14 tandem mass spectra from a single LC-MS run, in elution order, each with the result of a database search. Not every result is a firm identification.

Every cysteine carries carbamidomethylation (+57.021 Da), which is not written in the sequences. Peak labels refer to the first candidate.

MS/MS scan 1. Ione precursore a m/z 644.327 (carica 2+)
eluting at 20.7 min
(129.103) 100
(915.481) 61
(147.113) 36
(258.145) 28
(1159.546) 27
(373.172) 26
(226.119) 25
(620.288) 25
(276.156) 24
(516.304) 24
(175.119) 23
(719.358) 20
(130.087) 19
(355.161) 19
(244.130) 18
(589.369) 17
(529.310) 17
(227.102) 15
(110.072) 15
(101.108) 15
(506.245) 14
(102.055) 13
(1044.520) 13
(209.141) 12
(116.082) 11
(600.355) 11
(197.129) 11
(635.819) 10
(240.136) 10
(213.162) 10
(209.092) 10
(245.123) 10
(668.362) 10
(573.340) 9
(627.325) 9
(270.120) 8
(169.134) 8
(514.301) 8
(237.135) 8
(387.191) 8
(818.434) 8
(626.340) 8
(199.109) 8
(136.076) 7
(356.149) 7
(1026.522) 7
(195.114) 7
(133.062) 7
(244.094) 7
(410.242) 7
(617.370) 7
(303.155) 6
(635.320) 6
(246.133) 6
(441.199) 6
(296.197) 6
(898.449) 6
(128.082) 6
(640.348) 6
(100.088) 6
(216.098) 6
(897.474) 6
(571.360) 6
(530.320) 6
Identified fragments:
- 129.103: y1-H2O
- 915.481: y8
- 147.113: y1
- 258.145: y2-H2O
- 1159.546: y10
- 373.172: b3
- 226.119: b2-H2O
- 620.288: y5
- 276.156: y2
- 719.358: y6
- 130.087: y1-NH3
- 355.161: b3-H2O
- 244.130: b2
- 227.102: b2-NH3
- 101.108: a1
- 506.245: y4
- 102.055: imm. E
- 1044.520: y9
- 197.129: int. PV
- 635.819: parent-NH3 2+
- 668.362: b6
- 169.134: int. PV-CO
- 387.191: y3-H2O
- 818.434: y7
- 356.149: b3-NH3
- 410.242: int. PVVN
- 635.320: parent-H2O 2+
- 441.199: int. DEPV
- 296.197: int. PVV
- 898.449: y8-NH3
- 216.098: int. NT
- 897.474: y8-H2O
Interpretation: KDEPVVNTEEK
Probability: 0.99

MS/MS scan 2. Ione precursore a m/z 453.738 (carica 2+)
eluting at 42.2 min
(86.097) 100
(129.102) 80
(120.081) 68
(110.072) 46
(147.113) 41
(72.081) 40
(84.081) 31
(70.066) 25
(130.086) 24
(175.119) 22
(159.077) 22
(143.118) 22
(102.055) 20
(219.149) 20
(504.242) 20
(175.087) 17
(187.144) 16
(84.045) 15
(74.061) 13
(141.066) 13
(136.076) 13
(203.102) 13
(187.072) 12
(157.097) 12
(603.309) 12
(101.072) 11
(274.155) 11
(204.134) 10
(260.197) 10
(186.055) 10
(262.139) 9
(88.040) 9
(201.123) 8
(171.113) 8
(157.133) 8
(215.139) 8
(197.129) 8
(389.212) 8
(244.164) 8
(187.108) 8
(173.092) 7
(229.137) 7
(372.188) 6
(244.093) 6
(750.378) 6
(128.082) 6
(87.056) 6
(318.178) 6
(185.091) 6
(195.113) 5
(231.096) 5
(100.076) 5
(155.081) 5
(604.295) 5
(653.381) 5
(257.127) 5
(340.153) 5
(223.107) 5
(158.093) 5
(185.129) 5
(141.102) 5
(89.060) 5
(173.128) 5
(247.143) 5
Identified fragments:
- 129.102: a2
- 120.081: imm. F
- 147.113: y1
- 72.081: imm. V
- 84.081: imm. K-NH3
- 130.086: y1-NH3
- 504.242: y5
- 157.097: b2
- 603.309: y6
- 204.134: y2
- 88.040: imm. D
- 389.212: y4
- 187.108: y2-NH3
- 372.188: y4-NH3
- 750.378: y7
- 87.056: imm. N
- 318.178: y3
- 195.113: y4 2+
Interpretation: GVFVDANGK
Probability: 0.99

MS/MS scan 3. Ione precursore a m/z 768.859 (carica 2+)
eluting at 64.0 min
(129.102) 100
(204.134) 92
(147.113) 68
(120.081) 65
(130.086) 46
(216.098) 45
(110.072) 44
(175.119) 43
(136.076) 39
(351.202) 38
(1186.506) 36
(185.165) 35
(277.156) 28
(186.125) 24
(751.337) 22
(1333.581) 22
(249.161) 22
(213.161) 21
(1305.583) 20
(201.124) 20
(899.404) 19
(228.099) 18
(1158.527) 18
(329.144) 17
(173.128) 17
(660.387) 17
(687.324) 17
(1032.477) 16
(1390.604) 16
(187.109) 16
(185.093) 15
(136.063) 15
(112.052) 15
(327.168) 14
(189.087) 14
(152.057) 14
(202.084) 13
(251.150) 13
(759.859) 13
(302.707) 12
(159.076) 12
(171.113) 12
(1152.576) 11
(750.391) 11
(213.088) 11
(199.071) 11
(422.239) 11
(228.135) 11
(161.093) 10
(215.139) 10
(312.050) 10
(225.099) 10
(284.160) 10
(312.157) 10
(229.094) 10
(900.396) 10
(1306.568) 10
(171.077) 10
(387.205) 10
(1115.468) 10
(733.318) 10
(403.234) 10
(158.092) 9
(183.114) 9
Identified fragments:
- 129.102: y1-H2O
- 204.134: y2
- 147.113: y1
- 120.081: imm. F
- 130.086: y1-NH3
- 216.098: b2
- 351.202: y3
- 1186.506: b10
- 186.125: y2-H2O
- 1333.581: b11
- 1305.583: a11
- 899.404: b7
- 687.324: b5
- 1390.604: b12
- 187.109: y2-NH3
- 759.859: parent-H2O 2+
- 199.071: b2-NH3
- 422.239: y4
- 1115.468: b9
Interpretation: SQWERPDESAFGK
Probability: 0.99

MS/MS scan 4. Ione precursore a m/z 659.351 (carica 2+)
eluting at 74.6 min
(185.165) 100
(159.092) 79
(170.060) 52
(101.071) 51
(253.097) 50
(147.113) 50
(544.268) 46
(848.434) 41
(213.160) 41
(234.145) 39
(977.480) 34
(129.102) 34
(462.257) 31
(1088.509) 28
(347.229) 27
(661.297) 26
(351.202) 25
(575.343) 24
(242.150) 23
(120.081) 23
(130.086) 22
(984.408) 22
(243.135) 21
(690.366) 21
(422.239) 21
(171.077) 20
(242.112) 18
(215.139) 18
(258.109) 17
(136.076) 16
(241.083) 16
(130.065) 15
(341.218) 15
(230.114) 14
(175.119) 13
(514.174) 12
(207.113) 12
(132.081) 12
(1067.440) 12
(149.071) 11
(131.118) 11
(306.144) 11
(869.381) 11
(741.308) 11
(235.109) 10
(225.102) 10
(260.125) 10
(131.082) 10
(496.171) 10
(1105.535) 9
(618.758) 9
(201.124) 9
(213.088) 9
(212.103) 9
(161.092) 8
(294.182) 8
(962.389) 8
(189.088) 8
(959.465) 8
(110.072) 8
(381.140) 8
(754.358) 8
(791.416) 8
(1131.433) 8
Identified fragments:
- 185.165: a2
- 101.071: imm. Q
- 147.113: y1
- 544.268: y10-H2O 2+
- 848.434: y8
- 213.160: b2
- 234.145: y2
- 977.480: y9
- 129.102: y1-H2O
- 462.257: y4
- 1088.509: y10-NH3
- 347.229: y3
- 575.343: y5
- 130.086: y1-NH3
- 690.366: y6
- 341.218: b3
- 1105.535: y10
- 959.465: y9-H2O
- 791.416: y7
Interpretation: VLQEGTDIDLSK
Probability: 0.99

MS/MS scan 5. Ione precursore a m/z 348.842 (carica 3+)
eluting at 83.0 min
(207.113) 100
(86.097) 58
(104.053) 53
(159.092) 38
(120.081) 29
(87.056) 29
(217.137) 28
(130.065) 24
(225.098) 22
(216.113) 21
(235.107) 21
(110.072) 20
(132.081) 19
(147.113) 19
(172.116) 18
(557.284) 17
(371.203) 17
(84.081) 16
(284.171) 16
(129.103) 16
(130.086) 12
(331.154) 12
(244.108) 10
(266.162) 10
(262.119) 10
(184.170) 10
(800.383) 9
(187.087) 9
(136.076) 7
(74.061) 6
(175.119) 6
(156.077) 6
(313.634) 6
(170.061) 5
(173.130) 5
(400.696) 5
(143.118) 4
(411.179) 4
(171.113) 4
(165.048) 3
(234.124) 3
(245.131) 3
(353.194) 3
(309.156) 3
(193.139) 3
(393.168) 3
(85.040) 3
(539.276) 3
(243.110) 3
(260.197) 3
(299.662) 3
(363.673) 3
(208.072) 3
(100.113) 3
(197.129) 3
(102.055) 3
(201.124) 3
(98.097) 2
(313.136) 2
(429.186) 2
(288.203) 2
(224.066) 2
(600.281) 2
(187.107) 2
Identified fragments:
- 86.097: imm. L/I
- 104.053: imm. M
- 159.092: imm. W
- 217.137: a2
- 110.072: imm. H
- 147.113: y1
- 557.284: y4
- 371.203: y3
- 84.081: imm. K-NH3
- 284.171: y2
- 129.103: y1-H2O
- 130.086: y1-NH3
- 266.162: y2-H2O
- 800.383: y6
- 74.061: y1 2+
- 400.696: y6 2+
- 411.179: int. WSH
- 245.131: b2
- 353.194: y3-H2O
- 393.168: int. WSH-H2O
- 539.276: y4-H2O
- 363.673: y5-NH3 2+
Interpretation: MLGWWSHK
Probability: 0.99

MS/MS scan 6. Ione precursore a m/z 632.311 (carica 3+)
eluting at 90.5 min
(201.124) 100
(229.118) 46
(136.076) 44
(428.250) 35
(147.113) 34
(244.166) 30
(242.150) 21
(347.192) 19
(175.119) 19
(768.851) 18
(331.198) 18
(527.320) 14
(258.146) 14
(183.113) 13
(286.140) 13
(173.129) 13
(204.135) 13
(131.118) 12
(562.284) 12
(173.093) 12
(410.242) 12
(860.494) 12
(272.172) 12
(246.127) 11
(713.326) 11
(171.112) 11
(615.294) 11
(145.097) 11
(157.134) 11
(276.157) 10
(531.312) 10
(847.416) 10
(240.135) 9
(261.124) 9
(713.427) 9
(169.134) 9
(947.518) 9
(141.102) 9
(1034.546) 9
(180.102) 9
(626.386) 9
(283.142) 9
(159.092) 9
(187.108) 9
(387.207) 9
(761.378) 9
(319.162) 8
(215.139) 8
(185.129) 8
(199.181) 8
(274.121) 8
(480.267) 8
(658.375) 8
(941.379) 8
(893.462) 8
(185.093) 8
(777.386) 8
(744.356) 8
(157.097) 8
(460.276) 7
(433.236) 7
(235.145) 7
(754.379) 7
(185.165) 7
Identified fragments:
- 201.124: a2
- 229.118: b2
- 147.113: y1
- 347.192: y3
- 768.851: y14-NH3 2+
- 258.146: y2-H2O
- 713.326: y13 2+
- 276.157: y2
- 531.312: y5
- 626.386: y6-H2O
- 460.276: y4
Interpretation: DLIQNNDDHDAIAIAEK
Probability: 0.90

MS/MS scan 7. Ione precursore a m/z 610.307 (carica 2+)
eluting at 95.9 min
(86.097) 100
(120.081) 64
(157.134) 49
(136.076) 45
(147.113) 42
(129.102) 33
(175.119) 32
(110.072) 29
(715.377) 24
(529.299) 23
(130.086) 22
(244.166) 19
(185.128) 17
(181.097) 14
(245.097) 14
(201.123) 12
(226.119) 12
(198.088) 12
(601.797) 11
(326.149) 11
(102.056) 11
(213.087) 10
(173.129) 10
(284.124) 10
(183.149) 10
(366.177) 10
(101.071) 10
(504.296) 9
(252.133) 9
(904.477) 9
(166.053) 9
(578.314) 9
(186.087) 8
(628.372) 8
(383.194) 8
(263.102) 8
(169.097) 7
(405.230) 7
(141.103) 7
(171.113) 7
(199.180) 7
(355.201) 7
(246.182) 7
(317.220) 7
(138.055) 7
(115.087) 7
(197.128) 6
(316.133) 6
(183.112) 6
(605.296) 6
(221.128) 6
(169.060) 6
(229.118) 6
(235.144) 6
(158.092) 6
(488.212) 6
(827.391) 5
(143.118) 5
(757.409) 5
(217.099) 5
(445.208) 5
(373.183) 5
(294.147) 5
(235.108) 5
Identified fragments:
- 120.081: imm. F
- 147.113: y1
- 129.102: y1-H2O
- 529.299: y5
- 130.086: y1-NH3
- 181.097: b2-CH4SO
- 245.097: b2
- 601.797: parent-NH3 2+
- 102.056: imm. E
- 284.124: int. PDA
- 252.133: b3-CH4SO
- 904.477: y8
- 628.372: y6
- 383.194: int. VPDA
- 246.182: y2
- 317.220: y3
- 316.133: b3
- 757.409: y7
- 217.099: a2
- 445.208: int. PAFE
Interpretation: M(ox)PAFEVPDAVK
Probability: 0.99

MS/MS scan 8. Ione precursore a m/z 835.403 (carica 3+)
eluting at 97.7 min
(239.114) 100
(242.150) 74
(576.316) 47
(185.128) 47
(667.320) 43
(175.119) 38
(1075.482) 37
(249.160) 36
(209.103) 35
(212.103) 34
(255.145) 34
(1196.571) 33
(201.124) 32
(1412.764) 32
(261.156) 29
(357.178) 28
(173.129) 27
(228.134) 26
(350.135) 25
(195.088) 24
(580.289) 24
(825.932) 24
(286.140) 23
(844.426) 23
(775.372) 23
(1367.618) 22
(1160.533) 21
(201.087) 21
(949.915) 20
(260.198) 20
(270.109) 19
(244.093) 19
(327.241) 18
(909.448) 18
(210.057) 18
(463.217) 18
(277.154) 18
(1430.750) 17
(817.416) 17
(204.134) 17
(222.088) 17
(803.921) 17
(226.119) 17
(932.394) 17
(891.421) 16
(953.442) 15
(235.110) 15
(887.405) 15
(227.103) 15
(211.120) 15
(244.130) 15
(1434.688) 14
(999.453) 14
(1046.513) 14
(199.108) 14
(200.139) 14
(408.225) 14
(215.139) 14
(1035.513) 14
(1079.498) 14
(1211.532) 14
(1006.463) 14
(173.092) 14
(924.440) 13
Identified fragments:
- 242.150: b3
- 185.128: b2
- 667.320: y6
- 1075.482: y19 2+
- 255.145: y2
- 1196.571: y11
- 357.178: int. DQL
- 580.289: y5
- 286.140: int. GLD
- 775.372: y14 2+
- 1160.533: y21 2+
- 909.448: y8
- 891.421: y8-H2O
- 953.442: y17 2+
- 1434.688: y13
Interpretation: LAGLDEDQLDTHSTVEISHSTHV
Probability: 0.99

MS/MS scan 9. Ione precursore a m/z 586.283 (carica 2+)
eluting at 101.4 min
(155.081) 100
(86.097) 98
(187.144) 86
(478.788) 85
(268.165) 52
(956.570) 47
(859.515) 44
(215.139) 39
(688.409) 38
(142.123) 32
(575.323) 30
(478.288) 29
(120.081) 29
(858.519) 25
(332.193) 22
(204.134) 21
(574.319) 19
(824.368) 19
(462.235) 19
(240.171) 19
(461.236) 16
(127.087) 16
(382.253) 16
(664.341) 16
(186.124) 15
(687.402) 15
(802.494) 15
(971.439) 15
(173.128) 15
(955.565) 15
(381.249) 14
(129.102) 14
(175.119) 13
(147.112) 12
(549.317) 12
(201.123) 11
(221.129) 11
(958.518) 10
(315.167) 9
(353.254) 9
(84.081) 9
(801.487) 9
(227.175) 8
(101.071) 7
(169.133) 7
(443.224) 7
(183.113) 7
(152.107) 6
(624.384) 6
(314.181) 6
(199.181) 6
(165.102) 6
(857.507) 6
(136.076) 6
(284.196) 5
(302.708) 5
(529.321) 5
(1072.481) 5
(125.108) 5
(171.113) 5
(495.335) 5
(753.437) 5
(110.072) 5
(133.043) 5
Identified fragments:
- 120.081: imm. F
- 824.368: y6
- 664.341: y5
- 971.439: y7
- 173.128: a2
- 175.119: y1
- 549.317: y4
- 201.123: b2
- 101.071: imm. Q
- 183.113: b2-H2O
- 1072.481: y8
- 133.043: imm. C(cam)
Interpretation: VTFCDFQVR
Probability: 0.90
Apparently also in the isolation window: ITPGILLEQGK (2+, m/z 584.85): y1 147.112, y2 204.134, b2 215.139, y3 332.193, y4 461.236, y5 574.319, y6 687.402, y8 857.507

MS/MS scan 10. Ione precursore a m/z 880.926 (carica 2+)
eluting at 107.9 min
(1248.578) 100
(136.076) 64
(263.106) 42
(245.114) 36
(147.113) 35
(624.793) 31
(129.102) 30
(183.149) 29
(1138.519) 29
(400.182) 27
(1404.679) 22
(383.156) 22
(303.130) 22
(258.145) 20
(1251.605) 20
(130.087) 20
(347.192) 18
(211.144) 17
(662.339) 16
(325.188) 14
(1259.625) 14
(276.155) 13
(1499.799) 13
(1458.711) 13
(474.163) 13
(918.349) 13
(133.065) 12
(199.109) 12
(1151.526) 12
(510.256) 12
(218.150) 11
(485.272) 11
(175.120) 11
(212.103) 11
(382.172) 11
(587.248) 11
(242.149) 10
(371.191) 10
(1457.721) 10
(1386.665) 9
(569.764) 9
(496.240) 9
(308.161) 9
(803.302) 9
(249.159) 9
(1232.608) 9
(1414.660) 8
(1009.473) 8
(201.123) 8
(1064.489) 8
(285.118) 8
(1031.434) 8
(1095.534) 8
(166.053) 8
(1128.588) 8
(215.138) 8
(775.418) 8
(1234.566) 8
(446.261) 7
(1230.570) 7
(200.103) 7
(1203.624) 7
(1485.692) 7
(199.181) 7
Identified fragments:
- 1248.578: y11
- 147.113: y1
- 624.793: y11 2+
- 129.102: y1-H2O
- 400.182: b4
- 383.156: b4-NH3
- 303.130: b3
- 130.087: y1-NH3
- 662.339: y6
- 325.188: int. NPL
- 1458.711: y13
- 474.163: int. PSCE
- 1151.526: y10
- 218.150: y2
- 382.172: b4-H2O
- 587.248: int. PSCEI
- 496.240: b5-NH3
- 201.123: y2-NH3
- 1064.489: y9
- 285.118: b3-H2O
- 775.418: y7
- 446.261: y4
- 1230.570: y11-H2O
Interpretation: TSNPLPSCEITDDLAK
Probability: 0.99
Apparently also in the isolation window: RFGFEEGSVELYAEK (2+, m/z 880.94): y2 276.155, y3 347.192, y4 510.256, b9 1009.473, b10 1138.519, b11 1251.605, b12 1414.660, b13 1485.692

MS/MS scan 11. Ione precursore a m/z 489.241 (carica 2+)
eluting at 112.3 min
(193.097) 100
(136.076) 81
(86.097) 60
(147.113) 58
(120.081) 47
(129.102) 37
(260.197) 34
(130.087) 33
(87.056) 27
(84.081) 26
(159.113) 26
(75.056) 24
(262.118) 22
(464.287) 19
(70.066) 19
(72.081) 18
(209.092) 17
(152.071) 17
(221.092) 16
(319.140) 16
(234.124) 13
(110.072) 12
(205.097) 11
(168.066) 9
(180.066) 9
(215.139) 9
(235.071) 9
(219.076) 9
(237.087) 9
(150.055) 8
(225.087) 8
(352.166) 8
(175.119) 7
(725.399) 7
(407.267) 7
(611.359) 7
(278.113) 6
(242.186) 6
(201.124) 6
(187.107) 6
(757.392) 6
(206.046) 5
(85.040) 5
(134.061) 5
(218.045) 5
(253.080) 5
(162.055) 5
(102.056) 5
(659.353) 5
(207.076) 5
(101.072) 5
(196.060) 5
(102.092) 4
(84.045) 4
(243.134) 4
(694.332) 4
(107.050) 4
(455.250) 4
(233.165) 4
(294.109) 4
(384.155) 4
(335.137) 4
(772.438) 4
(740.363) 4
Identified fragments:
- 193.097: a2
- 136.076: imm. Y
- 86.097: imm. L/I
- 147.113: y1
- 129.102: y1-H2O
- 130.087: y1-NH3
- 87.056: imm. N
- 84.081: imm. K-NH3
- 221.092: b2
- 187.107: y2-NH3
- 757.392: y6
- 335.137: b3
- 740.363: y6-NH3
Interpretation: YGNYLYGK
Probability: 0.80

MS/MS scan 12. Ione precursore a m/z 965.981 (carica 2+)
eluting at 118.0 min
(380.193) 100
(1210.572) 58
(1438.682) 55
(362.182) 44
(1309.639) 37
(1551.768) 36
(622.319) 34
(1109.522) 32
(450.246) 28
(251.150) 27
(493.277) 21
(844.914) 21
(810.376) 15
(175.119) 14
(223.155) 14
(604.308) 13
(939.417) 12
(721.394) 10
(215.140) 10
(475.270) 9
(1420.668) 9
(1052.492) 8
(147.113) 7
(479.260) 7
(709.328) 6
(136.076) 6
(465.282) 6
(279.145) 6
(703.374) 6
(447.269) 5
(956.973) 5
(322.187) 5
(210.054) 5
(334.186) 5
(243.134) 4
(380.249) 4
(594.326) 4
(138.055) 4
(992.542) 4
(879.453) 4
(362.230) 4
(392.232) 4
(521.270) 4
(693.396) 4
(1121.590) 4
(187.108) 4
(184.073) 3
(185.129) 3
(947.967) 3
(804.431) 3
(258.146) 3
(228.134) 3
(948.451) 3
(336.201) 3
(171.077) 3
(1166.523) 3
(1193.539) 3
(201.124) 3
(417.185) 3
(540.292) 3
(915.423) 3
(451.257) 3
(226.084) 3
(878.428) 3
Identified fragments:
- 380.193: b3
- 1210.572: y11
- 1438.682: y13
- 362.182: b3-H2O
- 1551.768: y14
- 622.319: b5
- 1109.522: y10
- 450.246: y3
- 251.150: int. IH
- 493.277: b4
- 844.914: y15 2+
- 810.376: y7
- 175.119: y1
- 223.155: int. IH-CO
- 604.308: b5-H2O
- 939.417: y8
- 721.394: b6
- 215.140: a2
- 475.270: b4-H2O
- 1420.668: y13-H2O
- 1052.492: y9
- 479.260: int. HLEV
- 709.328: y6
- 465.282: a4
- 703.374: b6-H2O
- 956.973: parent-H2O 2+
- 322.187: y2
- 243.134: b2
- 594.326: a5
- 992.542: b9
- 879.453: b8
- 693.396: a6
- 1121.590: b10
- 804.431: b7-H2O
- 258.146: int. VTG
- 1193.539: y11-NH3
- 201.124: int. VT
Interpretation: EIHLEVTGLETSGDQFR
Probability: 0.99

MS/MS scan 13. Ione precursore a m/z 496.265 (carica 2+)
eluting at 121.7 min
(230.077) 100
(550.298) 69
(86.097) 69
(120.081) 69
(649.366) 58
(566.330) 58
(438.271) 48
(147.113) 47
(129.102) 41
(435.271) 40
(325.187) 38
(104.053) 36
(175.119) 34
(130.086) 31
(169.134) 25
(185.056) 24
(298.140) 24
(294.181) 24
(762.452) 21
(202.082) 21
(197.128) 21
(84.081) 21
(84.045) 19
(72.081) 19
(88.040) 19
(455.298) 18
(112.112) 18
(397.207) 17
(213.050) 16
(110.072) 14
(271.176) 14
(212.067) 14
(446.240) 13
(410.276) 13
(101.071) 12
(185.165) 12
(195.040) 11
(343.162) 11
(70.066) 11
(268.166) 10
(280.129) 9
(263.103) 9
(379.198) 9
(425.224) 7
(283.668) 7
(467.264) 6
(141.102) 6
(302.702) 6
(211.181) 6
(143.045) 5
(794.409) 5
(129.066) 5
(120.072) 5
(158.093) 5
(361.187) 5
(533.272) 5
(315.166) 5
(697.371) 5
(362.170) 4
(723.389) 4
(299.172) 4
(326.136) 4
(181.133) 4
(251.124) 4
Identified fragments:
- 230.077: b2
- 550.298: y4
- 86.097: imm. L/I
- 120.081: imm. F
- 649.366: y5
- 435.271: y3
- 325.187: y5 2+
- 175.119: y1
- 762.452: y6
- 202.082: a2
- 72.081: imm. V
- 88.040: a1
- 213.050: b2-NH3
- 271.176: y2-NH3
- 212.067: b2-H2O
- 343.162: b3
- 263.103: int. DF
- 158.093: y1-NH3
- 533.272: y4-NH3
- 315.166: a3
- 362.170: int. VDF
- 326.136: b3-NH3
Interpretation: DNLVDFIR
Probability: 0.99

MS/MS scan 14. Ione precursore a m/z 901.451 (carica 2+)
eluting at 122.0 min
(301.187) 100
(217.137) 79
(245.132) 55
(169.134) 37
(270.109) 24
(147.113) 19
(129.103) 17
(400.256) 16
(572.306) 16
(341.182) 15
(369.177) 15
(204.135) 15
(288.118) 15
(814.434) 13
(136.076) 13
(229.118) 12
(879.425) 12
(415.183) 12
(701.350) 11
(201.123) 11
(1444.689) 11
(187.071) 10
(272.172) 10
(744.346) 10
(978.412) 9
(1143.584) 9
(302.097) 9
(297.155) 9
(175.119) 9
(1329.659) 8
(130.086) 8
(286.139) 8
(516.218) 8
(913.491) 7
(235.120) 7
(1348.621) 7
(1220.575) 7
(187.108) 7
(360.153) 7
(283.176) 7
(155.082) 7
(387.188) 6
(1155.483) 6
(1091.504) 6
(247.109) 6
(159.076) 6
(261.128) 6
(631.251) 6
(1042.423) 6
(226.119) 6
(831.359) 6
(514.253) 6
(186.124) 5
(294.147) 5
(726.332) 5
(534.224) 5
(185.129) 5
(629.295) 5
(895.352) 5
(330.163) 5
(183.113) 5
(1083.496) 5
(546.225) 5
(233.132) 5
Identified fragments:
- 301.187: y3
- 217.137: a2
- 245.132: b2
- 270.109: int. GET-H2O
- 147.113: y1
- 129.103: y1-H2O
- 400.256: y4
- 572.306: y6
- 369.177: int. GDVP
- 204.135: y2
- 288.118: int. GET
- 814.434: y8
- 229.118: int. ID
- 415.183: int. IDGE
- 701.350: y7
- 201.123: int. ID-CO
- 1444.689: y14
- 187.071: int. GE
- 1143.584: y11
- 302.097: int. DGE
- 1329.659: y13
- 130.086: y1-NH3
- 286.139: int. IDG
- 913.491: y9
- 187.108: y2-NH3
- 283.176: y3-H2O
- 155.082: int. PG
- 159.076: int. GE-CO
- 186.124: y2-H2O
Interpretation: IMIDGETEVLEGDVPGK
Probability: 0.99

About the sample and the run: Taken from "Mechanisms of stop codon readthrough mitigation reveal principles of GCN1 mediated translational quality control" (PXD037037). The study covers Caenorhabditis elegans and Homo sapiens. The protein sample was treated with trypsin for digestion. Fragment spectra were generated by HCD and measured on Q Exactive HF.